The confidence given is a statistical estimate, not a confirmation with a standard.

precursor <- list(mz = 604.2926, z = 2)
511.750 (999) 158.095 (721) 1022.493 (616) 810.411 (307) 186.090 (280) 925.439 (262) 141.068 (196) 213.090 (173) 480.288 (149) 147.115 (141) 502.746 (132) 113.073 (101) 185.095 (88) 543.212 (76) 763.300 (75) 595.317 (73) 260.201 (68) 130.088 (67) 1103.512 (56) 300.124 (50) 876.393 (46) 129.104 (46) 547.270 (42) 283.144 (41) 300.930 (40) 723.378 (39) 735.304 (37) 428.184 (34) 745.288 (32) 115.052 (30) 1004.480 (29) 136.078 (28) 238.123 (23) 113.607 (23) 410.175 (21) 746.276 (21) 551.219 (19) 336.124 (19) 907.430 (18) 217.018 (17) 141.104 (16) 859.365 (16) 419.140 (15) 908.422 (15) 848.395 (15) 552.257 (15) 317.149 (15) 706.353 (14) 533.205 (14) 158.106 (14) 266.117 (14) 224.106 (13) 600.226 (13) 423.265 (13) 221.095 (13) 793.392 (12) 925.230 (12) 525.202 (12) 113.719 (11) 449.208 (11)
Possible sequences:
* NAPDSQDGYIK [firm, 99%]
PTMs: none
Elemental formula: C51H78N14O20
Residues the ladder does not order: none
Peak labels:
ion	m/z
y9 2+	511.750
a2	158.095
y9	1022.493
y7	810.411
b2	186.090
y8	925.439
int PD	213.090
y4	480.288
y1	147.115
y9-H2O 2+	502.746
int PD-CO	185.095
int PDSQD	543.212
y5	595.317
y2	260.201
y1-NH3	130.088
int PDS	300.124
y1-H2O	129.104
y10 2+	547.270
b3	283.144
y6	723.378
int PDSQ	428.184
y9-H2O	1004.480
immonium Y	136.078
int DGY	336.124
y8-H2O	907.430
y6-NH3	706.353
b3-NH3	266.117
y3	423.265
int GY	221.095
int DGYI	449.208

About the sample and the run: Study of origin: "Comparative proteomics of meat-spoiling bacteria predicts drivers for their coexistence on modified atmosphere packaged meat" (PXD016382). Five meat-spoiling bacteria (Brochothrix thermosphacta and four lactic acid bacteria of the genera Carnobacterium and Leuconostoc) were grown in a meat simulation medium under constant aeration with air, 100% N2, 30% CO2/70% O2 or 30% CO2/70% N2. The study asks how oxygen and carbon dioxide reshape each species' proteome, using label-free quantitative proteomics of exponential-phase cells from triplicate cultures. Recorded for this sample: material: bacterial cells; medium: meat simulation medium; time: exponential growth phase. The peptides result from digestion with trypsin. Instrument = Q Exactive HF-X; fragmentation = HCD.